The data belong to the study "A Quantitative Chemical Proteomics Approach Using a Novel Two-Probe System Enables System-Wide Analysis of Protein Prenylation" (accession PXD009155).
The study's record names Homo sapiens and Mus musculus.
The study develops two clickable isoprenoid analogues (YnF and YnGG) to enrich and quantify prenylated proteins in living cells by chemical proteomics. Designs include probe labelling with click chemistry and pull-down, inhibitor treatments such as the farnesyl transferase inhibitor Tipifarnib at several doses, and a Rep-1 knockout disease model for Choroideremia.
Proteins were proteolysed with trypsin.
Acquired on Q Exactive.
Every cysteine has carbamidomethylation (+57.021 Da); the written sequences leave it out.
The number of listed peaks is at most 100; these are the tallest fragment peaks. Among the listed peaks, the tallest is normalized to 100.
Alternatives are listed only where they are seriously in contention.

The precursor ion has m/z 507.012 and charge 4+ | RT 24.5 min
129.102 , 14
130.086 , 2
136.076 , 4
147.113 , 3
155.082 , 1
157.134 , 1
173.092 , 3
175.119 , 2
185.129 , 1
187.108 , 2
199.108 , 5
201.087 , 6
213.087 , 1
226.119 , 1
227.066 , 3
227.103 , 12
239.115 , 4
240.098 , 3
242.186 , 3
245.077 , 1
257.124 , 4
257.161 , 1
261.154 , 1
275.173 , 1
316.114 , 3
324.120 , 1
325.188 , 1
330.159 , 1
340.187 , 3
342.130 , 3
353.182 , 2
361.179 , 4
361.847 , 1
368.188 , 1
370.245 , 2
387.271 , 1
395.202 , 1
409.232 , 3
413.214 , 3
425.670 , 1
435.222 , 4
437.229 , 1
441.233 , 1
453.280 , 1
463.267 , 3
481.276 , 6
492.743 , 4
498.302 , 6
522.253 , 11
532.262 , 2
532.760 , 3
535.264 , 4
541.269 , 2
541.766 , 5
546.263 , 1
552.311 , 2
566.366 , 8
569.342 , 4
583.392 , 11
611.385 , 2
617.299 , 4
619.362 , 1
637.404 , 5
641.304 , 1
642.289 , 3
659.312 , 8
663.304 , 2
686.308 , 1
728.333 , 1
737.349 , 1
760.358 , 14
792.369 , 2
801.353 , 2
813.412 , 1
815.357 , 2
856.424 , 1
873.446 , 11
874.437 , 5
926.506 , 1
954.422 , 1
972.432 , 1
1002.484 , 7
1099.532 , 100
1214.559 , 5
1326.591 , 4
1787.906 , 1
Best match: LKQQIAEDPELTHSSSNK
Match probability: 0.99
Mods: none | Formula: C85H141N25O32 | Calculated mass: 2024.0174 Da | Share of listed intensity explained: 77% | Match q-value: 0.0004 | Neutral mass: 2024.019 Da
Labelled peaks: 147.11 y1, 261.15 y2, 435.22 y4, 522.25 y5, 659.31 y6, 330.16 y6 2+, 760.36 y7, 873.45 y8, 437.23 y8 2+, 1002.48 y9, 1099.53 y10, 1214.56 y11, 242.19 b2, 370.25 b3, 498.30 b4, 611.39 b5, 926.51 b8, 129.10 y1-H2O, 130.09 y1-NH3, 641.30 y6-H2O, 642.29 y6-NH3, 856.42 y8-NH3, 492.74 y9-H2O 2+, 541.27 y10-H2O 2+, 541.77 y10-NH3 2+, 1326.59 y12-NH3, 663.30 y12-H2O 2+, 481.28 b4-NH3, 874.44 b16-NH3 2+, 583.39 a5, 157.13 int IA-CO, 173.09 int AE-CO, 185.13 int IA, 199.11 int PE-CO, 201.09 int AE, 213.09 int DP, 227.07 int ED-H2O, 227.10 int PE, 239.12 int TH, 245.08 int ED, 257.12 int QQ, 257.16 int KQ, 316.11 int AED, 324.12 int EDP-H2O, 340.19 int PEL, 342.13 int EDP, 441.23 int PELT